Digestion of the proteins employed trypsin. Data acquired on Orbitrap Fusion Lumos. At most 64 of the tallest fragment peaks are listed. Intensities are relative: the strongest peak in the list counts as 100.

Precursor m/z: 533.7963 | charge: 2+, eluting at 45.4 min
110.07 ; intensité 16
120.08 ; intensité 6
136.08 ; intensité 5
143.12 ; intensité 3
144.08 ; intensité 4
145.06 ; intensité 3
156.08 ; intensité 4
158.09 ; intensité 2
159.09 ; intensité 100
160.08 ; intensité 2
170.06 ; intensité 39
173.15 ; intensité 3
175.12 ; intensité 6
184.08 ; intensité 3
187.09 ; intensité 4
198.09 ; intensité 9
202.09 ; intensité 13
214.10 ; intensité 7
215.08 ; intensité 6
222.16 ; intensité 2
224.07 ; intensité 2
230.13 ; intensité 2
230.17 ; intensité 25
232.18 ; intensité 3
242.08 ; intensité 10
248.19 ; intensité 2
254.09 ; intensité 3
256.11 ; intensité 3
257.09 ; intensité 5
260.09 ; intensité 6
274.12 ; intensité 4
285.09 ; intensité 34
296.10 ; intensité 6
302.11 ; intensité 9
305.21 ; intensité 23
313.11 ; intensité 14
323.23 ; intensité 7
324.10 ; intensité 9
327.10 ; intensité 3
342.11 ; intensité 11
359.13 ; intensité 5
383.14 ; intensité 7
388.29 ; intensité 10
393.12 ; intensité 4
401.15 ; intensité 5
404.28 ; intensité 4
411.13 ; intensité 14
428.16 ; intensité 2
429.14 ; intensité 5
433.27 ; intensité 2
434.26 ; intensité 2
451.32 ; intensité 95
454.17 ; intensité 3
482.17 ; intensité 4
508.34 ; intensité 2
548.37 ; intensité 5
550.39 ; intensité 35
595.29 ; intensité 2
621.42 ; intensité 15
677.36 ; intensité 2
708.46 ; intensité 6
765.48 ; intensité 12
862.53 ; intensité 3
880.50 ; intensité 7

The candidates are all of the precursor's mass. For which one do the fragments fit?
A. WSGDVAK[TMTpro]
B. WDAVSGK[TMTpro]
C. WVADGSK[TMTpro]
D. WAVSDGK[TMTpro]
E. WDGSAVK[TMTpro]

The answer is E. Tally of matched b and y ions: 4 for A, 5 for B, 2 for C, 3 for D and 8 for E.

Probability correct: 0.99
Fragment ions:
145.06 GS internal
159.09 Imm-W
242.08 DGS-H2O internal
260.09 DGS internal
274.12 a2
302.11 b2
305.21 cleaved tag
359.13 b3
428.16 b4-H2O
451.32 y1
550.39 y2
621.42 y3
708.46 y4
765.48 y5
880.50 y6